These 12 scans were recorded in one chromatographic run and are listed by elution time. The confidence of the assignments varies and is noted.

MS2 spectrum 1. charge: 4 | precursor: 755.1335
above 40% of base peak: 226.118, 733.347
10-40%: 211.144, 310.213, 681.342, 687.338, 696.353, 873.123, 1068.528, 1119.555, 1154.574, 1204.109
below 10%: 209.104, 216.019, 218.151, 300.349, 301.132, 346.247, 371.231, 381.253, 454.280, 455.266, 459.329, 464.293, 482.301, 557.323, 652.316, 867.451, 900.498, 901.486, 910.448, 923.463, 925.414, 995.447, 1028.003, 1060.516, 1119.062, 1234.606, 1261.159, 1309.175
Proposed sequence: SSPQPLVATPSQHHHQQQQQQQQQIK selected as M+1
Certainty: 60%
Fragment ions: 310.213 is internal-PLV, 371.231 is y_3-17, 381.253 is internal-PLVA, 482.301 is internal-PLVAT, 873.123 is y_22^3+, 900.498 is y_7, 1068.528 is y_17^2+, 1119.062 is y_18^2+, 1119.555 is y_18^2+ isotope, 1154.574 is y_19^2+, 1204.109 is y_20^2+, 1309.175 is y_22^2+

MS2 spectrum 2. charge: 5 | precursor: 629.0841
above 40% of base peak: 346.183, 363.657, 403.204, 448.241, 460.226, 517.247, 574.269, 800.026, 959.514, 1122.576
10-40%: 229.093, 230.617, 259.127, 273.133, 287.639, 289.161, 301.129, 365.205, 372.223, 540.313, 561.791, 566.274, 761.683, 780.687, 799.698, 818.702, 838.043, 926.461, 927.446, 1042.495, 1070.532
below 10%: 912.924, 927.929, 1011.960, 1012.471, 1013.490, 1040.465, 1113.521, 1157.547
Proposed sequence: RAHT[Phospho]PTPGIYMGRPTHSGGGGGGGGGGGGGGGGGGR
Certainty: 70%
Competing matches: RAHTPT[Phospho]PGIYMGRPTHSGGGGGGGGGGGGGGGGGGR 10%
Too few site-determining ions to place the modification firmly.
Fragment ions, assuming the first: 229.093 is internal-GGGG, 230.617 is y_6^2+, 259.127 is y_7^2+, 287.639 is y_8^2+, 289.161 is y_3, 346.183 is y_4, 363.657 is b_6-18^2+, 365.205 is b_3, 403.204 is y_5, 448.241 is b_4-98, 460.226 is y_6, 517.247 is y_7, 574.269 is y_8, 761.683 is b_23^3+, 780.687 is b_24^3+, 799.698 is b_25^3+, 800.026 is y_30^3+, 818.702 is b_26^3+

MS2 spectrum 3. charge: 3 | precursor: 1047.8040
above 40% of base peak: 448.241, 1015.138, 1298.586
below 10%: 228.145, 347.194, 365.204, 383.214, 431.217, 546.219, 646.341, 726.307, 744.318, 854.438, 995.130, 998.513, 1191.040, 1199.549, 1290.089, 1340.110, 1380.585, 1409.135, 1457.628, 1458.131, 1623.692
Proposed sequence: RAHT[Phospho]PTPGIYMGRPTHSGGGGGGGGGGGGGGGGGGR
Certainty: 60%
Fragment ions: 228.145 is b_2, 347.194 is b_3-18, 365.204 is b_3, 448.241 is b_4-98, 546.219 is b_4, 646.341 is b_6-98, 726.307 is b_6-18, 744.318 is b_6, 1015.138 is parent-98^3+, 1191.040 is y_30-17^2+, 1199.549 is y_30^2+, 1290.089 is y_32-17^2+, 1298.586 is y_32^2+, 1340.110 is y_33-98^2+, 1380.585 is y_33-17^2+, 1457.628 is y_34^2+, 1458.131 is y_34^2+ isotope, 1623.692 is y_23

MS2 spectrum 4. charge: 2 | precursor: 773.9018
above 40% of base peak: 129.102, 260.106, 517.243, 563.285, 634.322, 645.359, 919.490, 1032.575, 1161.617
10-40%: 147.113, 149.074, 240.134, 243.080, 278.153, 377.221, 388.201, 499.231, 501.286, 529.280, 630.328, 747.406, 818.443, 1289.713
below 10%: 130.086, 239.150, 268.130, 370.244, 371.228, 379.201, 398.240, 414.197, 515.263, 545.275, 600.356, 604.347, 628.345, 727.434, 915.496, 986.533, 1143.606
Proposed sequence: unassigned

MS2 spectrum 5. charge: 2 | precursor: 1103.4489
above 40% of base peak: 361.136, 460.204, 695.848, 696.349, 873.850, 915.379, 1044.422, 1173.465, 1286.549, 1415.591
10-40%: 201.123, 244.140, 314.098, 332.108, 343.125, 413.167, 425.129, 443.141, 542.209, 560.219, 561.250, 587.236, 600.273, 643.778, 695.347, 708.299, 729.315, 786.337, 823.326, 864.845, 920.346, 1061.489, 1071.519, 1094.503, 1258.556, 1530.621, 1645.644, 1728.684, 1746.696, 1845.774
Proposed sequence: RSGPSDEGEEEIEDDTVTN[Ammonia-loss]GS
Certainty: 70%
Fragment ions: 201.123 is internal-TV, 244.140 is b_2, 314.098 is internal-SDE-18, 332.108 is internal-SDE, 343.125 is y_4-18, 361.136 is y_4, 460.204 is y_5, 561.250 is y_6, 587.236 is b_11^2+, 600.273 is b_6, 643.778 is b_12^2+, 708.299 is b_13^2+, 729.315 is b_7, 786.337 is b_8, 823.326 is b_15^2+, 864.845 is b_16-18^2+, 873.850 is b_16^2+, 915.379 is b_9, 920.346 is y_9, 1044.422 is b_10, 1173.465 is b_11, 1258.556 is a_12, 1286.549 is b_12, 1415.591 is b_13, 1530.621 is b_14, 1645.644 is b_15, 1728.684 is b_16-18, 1746.696 is b_16, 1845.774 is b_17

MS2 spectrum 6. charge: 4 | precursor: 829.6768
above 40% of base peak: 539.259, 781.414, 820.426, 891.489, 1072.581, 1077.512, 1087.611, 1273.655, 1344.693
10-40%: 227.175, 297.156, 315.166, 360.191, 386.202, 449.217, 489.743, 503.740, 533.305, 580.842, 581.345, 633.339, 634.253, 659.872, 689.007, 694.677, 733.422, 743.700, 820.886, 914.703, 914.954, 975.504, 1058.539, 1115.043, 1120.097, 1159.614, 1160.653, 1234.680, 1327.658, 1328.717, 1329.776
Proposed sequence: no peptide assigned

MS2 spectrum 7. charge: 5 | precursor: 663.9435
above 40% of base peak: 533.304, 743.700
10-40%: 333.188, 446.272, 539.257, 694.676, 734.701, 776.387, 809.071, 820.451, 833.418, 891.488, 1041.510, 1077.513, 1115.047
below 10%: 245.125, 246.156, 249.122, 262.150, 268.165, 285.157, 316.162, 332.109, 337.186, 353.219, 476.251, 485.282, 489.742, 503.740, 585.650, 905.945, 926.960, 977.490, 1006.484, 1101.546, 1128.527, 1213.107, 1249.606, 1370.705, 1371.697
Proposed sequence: unknown

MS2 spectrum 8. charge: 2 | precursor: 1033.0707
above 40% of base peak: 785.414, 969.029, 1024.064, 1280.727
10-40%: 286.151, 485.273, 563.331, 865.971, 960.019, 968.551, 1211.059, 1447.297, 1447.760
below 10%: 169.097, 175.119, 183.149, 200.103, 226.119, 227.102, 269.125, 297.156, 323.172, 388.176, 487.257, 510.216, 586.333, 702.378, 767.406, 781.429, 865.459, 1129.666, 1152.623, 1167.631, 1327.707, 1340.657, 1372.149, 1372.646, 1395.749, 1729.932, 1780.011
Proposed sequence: ERGITIDISLWK[Trimethyl]FETSK
Certainty: 35%
Fragment ions: 269.125 is b_2-17, 286.151 is b_2, 767.406 is b_7-18, 785.414 is b_7, 865.971 is b_14^2+, 960.019 is b_16^2+, 968.551 is y_16^2+, 1024.064 is parent-18^2+, 1167.631 is y_9, 1280.727 is y_10, 1395.749 is y_11, 1780.011 is y_15

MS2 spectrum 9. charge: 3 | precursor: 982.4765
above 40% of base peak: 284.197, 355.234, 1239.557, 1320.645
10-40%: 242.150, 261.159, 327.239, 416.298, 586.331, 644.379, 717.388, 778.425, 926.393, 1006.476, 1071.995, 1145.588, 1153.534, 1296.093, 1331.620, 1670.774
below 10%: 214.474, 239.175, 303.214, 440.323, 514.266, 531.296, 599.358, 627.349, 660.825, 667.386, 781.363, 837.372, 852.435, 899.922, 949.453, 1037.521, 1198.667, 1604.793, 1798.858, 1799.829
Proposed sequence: none found

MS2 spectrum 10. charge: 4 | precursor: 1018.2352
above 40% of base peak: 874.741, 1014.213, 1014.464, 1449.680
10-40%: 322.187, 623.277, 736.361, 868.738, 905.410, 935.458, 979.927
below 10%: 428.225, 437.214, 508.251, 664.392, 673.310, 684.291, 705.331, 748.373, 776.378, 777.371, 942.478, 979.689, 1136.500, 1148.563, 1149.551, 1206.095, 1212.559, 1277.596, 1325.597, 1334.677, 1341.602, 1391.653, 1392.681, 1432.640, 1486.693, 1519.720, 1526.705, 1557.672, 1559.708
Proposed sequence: RGVDYNAEIPFEKKPALGFYDTSEENYQALDADFR selected as M+1
Certainty: 90%
Bond coverage: 14 of 34
Fragment ions: 322.187 is y_2, 428.225 is b_4, 437.214 is y_3, 508.251 is y_4, 623.277 is y_5, 705.331 is b_6, 736.361 is y_6, 905.410 is b_8, 935.458 is y_8, 1149.551 is b_30^3+, 1206.095 is b_21^2+, 1212.559 is y_10, 1341.602 is y_11, 1391.653 is b_12, 1557.672 is y_13

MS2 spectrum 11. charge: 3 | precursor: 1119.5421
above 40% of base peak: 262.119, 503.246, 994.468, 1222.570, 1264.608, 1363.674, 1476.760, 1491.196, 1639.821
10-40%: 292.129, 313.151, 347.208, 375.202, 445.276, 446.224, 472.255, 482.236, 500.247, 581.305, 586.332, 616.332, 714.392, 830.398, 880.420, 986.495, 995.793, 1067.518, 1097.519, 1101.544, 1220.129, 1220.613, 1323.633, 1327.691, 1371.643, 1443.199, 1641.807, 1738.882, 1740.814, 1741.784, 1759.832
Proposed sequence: GGFLPPEEIKERFDSNCITPGTEFMDNLAK selected as M+1
Certainty: 60%
Fragment ions: 262.119 is b_3, 347.208 is a_4, 375.202 is b_4, 445.276 is y_4, 472.255 is b_5, 1067.518 is b_19^2+, 1222.570 is y_11, 1323.633 is y_12, 1491.196 is y_26^2+, 1740.814 is y_16

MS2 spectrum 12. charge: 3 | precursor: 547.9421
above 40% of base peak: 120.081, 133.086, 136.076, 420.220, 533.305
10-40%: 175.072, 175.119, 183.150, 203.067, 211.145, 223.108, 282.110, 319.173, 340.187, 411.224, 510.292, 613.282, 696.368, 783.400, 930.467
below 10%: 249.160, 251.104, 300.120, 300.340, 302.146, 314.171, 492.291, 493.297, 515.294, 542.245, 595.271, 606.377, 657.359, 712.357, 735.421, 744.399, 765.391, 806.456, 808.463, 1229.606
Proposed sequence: DSPVE[Methyl]AVFSYLTGSR
Certainty: 85%
Bond coverage: 11 of 14
From protein: Nuclear pore complex protein Nup98-Nup96 (Nup98, Q6PFD9)
Residues: 1327-1341
Fragment ions: 120.081 is immonium F, 136.076 is immonium Y, 175.072 is a_2, 175.119 is y_1, 203.067 is b_2, 223.108 is internal-SY-28, 251.104 is internal-SY, 282.110 is b_3-18, 300.120 is b_3, 302.146 is y_3-17, 314.171 is internal-VE[Methyl]A, 319.173 is y_3, 340.187 is internal-PVE[Methyl], 411.224 is internal-PVE[Methyl]A, 420.220 is y_4, 510.292 is internal-PVE[Methyl]AV, 515.294 is y_5-18, 533.305 is y_5, 542.245 is b_5, 595.271 is b_6-18, 613.282 is b_6, 657.359 is internal-PVE[Methyl]AVF, 696.368 is y_6, 712.357 is b_7, 765.391 is y_7-18, 783.400 is y_7, 930.467 is y_8

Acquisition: Species sampled: Mus musculus. Cleaved with trypsin. Fragment spectra were generated by HCD and measured on Q Exactive HF-X.